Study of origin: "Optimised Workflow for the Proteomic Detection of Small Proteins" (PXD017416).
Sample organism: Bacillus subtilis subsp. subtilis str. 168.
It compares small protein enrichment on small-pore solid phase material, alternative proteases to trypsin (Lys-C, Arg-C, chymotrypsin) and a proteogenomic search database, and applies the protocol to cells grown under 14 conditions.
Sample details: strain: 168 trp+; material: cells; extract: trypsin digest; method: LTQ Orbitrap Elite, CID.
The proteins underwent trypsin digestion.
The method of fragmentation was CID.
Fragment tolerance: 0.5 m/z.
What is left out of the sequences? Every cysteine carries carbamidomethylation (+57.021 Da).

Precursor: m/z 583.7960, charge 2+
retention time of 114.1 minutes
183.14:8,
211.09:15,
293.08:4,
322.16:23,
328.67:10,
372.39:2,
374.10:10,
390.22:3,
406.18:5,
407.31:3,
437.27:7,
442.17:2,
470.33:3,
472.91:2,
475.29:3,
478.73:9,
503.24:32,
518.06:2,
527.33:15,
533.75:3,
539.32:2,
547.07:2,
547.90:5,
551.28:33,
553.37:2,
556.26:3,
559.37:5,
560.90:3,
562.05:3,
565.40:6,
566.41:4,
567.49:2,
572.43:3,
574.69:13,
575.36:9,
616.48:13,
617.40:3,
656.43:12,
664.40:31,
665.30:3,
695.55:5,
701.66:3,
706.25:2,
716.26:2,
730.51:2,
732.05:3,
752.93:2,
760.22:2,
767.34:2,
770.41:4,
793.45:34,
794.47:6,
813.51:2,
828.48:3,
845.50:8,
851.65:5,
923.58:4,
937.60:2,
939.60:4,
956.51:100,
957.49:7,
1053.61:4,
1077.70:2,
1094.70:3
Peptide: unknown
Measured neutral mass: 1165.577 Da